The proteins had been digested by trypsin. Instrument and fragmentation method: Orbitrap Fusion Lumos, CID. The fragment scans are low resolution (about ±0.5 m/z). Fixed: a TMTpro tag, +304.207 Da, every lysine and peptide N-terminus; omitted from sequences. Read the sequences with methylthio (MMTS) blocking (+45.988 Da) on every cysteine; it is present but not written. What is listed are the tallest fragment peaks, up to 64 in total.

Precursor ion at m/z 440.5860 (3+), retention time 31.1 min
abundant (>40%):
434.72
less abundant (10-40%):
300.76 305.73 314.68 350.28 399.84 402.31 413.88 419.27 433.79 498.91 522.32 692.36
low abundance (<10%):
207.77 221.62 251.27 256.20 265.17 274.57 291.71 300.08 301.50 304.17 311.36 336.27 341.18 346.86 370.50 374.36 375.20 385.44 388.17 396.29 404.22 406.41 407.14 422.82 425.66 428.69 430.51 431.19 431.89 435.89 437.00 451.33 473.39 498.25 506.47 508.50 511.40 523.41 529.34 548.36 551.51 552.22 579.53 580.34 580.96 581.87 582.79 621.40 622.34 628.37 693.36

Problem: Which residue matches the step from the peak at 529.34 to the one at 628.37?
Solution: It works out to 99.03, which fits valine (V) (residue mass 99.07).

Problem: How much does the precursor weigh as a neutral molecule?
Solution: 1318.736 Da. Working: subtract the proton mass 1.00728 from the m/z, then multiply by 3.

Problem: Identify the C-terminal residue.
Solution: Arginine, R.

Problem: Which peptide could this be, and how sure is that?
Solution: HSVAVM(ox)TVR (0.99)

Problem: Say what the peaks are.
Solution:
mz,ion
434.72,p-H2O^3
692.36,y6
314.68,b3^2
350.28,b4^2
522.32,y4
399.84,b5^2
265.17,b2^2
396.29,y7^2
256.20,y2-H2O or b2-H2O^2
621.40,y5
693.36,y6 M+1
628.37,b3
529.34,b2
523.41,y4 M+1
622.34,y5 M+1

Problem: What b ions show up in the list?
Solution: b2, b3, b4 and b5.

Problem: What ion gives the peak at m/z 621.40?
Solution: m/z 621.40, ion y5, the last 5 residues (VMTVR), charge 1+.

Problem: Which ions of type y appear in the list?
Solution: y4, y5, y6 and y7.

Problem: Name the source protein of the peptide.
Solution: Serine/threonine-protein kinase RIO1 (RIOK1, Q9BRS2), residues 371 to 379.